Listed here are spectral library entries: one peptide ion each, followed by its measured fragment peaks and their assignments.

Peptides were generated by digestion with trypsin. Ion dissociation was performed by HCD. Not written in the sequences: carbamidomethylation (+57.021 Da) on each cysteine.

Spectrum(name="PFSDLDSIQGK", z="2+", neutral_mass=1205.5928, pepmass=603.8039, ms2=[(141.102, 53), (143.117, 31), (145.096, 74), (147.112, 178, "y1"), (169.097, 38), (171.113, 49), (173.128, 81, "internal SI-CO"), (175.119, 213), (181.098, 41), (183.055, 52), (185.055, 49), (185.166, 34), (186.087, 86, "internal QG"), (195.077, 44), (201.123, 70, "internal SI"), (204.134, 312, "y2"), (212.104, 57), (217.133, 1000, "a2"), (219.151, 38), (229.118, 42, "internal DL"), (230.113, 250), (240.135, 52), (244.165, 72), (245.128, 256, "b2"), (287.136, 48), (294.144, 51), (298.140, 68), (314.183, 78, "y3-H2O"), (315.166, 198, "y3-NH3"), (332.192, 323, "y3"), (359.194, 90), (361.183, 184), (431.182, 76), (445.279, 61, "y4"), (447.188, 96, "b4"), (503.300, 53), (518.211, 49), (532.309, 224, "y5"), (546.300, 80), (573.261, 371), (594.300, 91), (595.306, 102), (613.284, 59), (647.342, 182, "y6"), (662.346, 88), (675.307, 59, "b6"), (720.332, 63), (760.413, 220, "y7"), (807.366, 95), (864.387, 421), (870.431, 66), (944.467, 63, "y9-H2O"), (962.477, 648, "y9"), (1092.521, 65, "y10-NH3"), (1109.559, 325, "y10")])
Certainty: secure, 99%

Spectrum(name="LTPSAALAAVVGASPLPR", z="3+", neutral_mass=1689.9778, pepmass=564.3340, ms2=[(142.123, 67), (152.106, 35), (157.097, 53, "internal VG"), (159.078, 11, "internal SA"), (159.091, 29), (169.133, 14), (171.149, 10), (175.119, 47, "y1"), (183.149, 124, "internal PL-CO"), (185.092, 38, "internal PS"), (185.129, 13, "internal AL"), (187.144, 203, "a2"), (201.123, 18), (211.143, 65, "internal PL"), (215.139, 157, "b2"), (216.098, 16, "internal GAS"), (228.135, 27, "internal VGA"), (238.119, 41, "internal PSA-H2O"), (241.657, 54, "y4²⁺"), (255.145, 129, "y2-NH3"), (256.128, 80, "internal PSA"), (256.166, 30, "internal AAL"), (272.172, 89, "y2"), (285.173, 13, "y5²⁺"), (291.667, 17), (297.153, 12), (299.174, 11), (309.156, 18), (325.187, 11), (327.166, 149, "internal PSAA"), (327.204, 43, "internal AALA"), (339.204, 14), (341.201, 44), (385.253, 16, "y3"), (390.736, 33), (398.243, 23), (398.733, 13, "y8²⁺"), (399.239, 15), (412.256, 39), (419.244, 34), (422.238, 17), (426.273, 18), (440.251, 105, "internal PSAAL"), (456.258, 34), (465.282, 36, "y4-NH3"), (467.263, 12), (469.242, 33), (470.251, 11), (482.308, 353, "y4"), (493.277, 37), (497.313, 17), (511.288, 145, "internal PSAALA"), (523.286, 18, "b6-H2O"), (541.302, 31, "b6"), (554.329, 52), (566.314, 14), (569.340, 222, "y5"), (582.324, 324), (594.325, 10), (610.359, 15), (612.339, 34), (636.370, 42, "b7-H2O"), (640.377, 187, "y6"), (643.415, 12), (653.401, 34), (654.391, 33, "b7"), (663.381, 29), (679.387, 55, "y7-H2O"), (681.392, 206, "y15-H2O²⁺"), (683.381, 40), (697.399, 1000, "y7"), (707.414, 31, "b8-H2O"), (725.421, 40, "b8"), (730.447, 69), (733.370, 16), (778.452, 79, "b9-H2O"), (794.451, 35), (796.464, 478, "b9"), (837.488, 10), (838.483, 17), (877.522, 14, "b10-H2O"), (895.536, 92, "b10"), (916.522, 151), (966.568, 75, "y10"), (1029.611, 45), (1037.605, 98, "y11"), (1150.691, 34, "y12"), (1606.084, 13)])
Certainty: secure, 99%

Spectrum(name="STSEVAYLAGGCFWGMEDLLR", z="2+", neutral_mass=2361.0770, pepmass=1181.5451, ms2=[(160.063, 17), (160.074, 21), (160.174, 14), (160.185, 20), (167.955, 19), (167.968, 23), (168.067, 15), (168.079, 24), (171.076, 50, "b2-H2O"), (175.119, 151, "y1"), (189.087, 56, "b2"), (201.123, 14, "internal EV-CO"), (217.082, 95, "internal SE"), (229.118, 16, "internal EV"), (235.108, 41, "internal AY"), (240.098, 53), (242.113, 15), (258.109, 53, "b3-H2O"), (270.145, 17), (272.172, 66), (276.120, 13, "b3"), (288.203, 47, "y2"), (289.156, 18), (298.140, 54, "internal SEV-H2O"), (300.120, 23), (300.153, 14, "internal EVA"), (316.150, 133, "internal SEV"), (334.178, 41, "internal VAY"), (348.192, 42, "internal AYL"), (369.140, 66), (369.179, 57), (377.170, 14, "a4"), (387.147, 141, "b4-H2O"), (387.191, 59), (401.286, 270, "y3"), (405.161, 168, "b4"), (417.204, 22), (431.178, 16), (433.171, 21), (458.184, 18), (459.210, 16), (468.210, 85), (470.228, 20), (476.194, 19), (486.220, 96, "b5-H2O"), (488.236, 27), (504.234, 79, "b5"), (516.315, 114, "y4"), (521.236, 21), (523.208, 26), (530.247, 27), (532.239, 47), (539.246, 132), (540.242, 58), (547.275, 19, "a6"), (550.254, 20), (557.256, 135, "b6-H2O"), (572.295, 17), (575.266, 145, "b6"), (591.278, 14), (608.304, 15), (621.256, 24), (622.268, 18), (639.257, 19), (643.338, 18), (645.352, 68, "y5"), (684.302, 18), (689.332, 14), (693.309, 26), (702.311, 76), (720.321, 77, "b7-H2O"), (726.420, 16), (734.349, 18), (738.331, 103, "b7"), (746.368, 16), (776.396, 54, "y6"), (797.472, 17), (815.396, 26), (833.415, 340, "y7"), (851.412, 46, "b8"), (868.414, 15), (922.454, 15, "b9"), (983.559, 23), (1019.495, 184, "y8"), (1166.564, 144, "y9"), (1305.644, 19), (1326.595, 127, "y10"), (1370.609, 17), (1383.617, 258, "y11"), (1384.620, 279, "y11 isotope"), (1440.641, 1000, "y12"), (1494.651, 21, "y13-NH3"), (1511.677, 919, "y13"), (1512.074, 18), (1624.767, 504, "y14"), (1787.828, 333, "y15"), (1858.871, 229, "y16"), (1859.865, 342, "y16 isotope"), (1957.959, 21), (1958.916, 44)])
Certainty: secure, 99%